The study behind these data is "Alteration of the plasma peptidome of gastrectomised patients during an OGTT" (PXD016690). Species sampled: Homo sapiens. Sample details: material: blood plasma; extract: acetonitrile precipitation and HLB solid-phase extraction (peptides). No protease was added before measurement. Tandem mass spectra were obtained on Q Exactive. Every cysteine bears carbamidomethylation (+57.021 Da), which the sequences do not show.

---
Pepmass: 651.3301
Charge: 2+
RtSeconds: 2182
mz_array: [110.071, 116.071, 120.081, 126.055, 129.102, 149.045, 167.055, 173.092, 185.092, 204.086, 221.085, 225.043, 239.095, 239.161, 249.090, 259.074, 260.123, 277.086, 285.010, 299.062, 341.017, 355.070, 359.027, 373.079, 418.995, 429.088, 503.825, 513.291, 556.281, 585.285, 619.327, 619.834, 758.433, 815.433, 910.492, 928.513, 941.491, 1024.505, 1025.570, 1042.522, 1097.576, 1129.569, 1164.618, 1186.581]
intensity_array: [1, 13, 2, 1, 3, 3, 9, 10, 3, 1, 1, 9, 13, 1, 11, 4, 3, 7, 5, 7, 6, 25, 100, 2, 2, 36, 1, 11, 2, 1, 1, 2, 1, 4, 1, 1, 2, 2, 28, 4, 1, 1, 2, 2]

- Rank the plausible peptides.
  1. M(ox)EPLGRQLTSGP (99%)

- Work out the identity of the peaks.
  116.071 y1; 173.092 y2; 249.090 a2; 259.074 b2-H2O; 260.123 y3; 277.086 b2; 513.291 y10²⁺; 556.281 b10-H2O²⁺; 585.285 y6-NH3; 619.327 precursor-CH4SO²⁺; 815.433 y8; 928.513 y9; 941.491 b8; 1024.505 b9-H2O; 1025.570 y10; 1042.522 b9; 1129.569 b10; 1186.581 b11

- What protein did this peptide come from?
  Alpha-2-antiplasmin (SERPINF2, P08697), residues 28 to 39.

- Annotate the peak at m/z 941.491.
  The annotation at m/z 941.491 is b8, which stands for the first 8 residues (MEPLGRQL), charge 1+.